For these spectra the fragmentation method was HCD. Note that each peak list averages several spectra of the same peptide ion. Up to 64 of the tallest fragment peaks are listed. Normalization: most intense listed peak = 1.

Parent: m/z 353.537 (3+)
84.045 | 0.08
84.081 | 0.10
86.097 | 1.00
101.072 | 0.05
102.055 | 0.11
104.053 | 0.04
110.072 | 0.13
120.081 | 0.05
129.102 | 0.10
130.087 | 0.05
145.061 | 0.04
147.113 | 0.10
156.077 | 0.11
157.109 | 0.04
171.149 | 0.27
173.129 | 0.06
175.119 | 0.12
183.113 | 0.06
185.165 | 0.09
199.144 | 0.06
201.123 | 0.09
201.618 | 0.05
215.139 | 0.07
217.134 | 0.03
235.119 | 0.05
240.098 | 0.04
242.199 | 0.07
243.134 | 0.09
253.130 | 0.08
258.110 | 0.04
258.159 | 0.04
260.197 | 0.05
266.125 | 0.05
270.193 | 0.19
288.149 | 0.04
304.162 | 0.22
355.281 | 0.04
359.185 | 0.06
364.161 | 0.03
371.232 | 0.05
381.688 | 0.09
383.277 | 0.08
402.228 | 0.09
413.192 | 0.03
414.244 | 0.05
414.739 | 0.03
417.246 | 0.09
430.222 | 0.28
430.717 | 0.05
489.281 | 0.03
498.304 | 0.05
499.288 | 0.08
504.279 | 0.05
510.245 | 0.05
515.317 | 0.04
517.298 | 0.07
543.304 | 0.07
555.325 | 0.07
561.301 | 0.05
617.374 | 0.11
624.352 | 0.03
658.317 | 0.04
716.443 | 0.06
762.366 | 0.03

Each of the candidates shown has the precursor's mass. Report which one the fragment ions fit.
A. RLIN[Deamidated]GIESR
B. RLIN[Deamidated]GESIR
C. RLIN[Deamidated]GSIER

Best fit: C

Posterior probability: 99%
What each peak is:
* 175.119 = y1
* 304.162 = y2
* 417.246 = y3
* 504.279 = y4
* 561.301 = y5
* 270.193 = b2
* 383.277 = b3
* 498.304 = b4
* 555.325 = b5
* 157.109 = y1-H2O
* 658.317 = y6-H2O
* 624.352 = b6-H2O
* 242.199 = a2
* 355.281 = a3
* 84.045 = imm(E-H2O)
* 86.097 = imm(L/I)
* 102.055 = imm(E)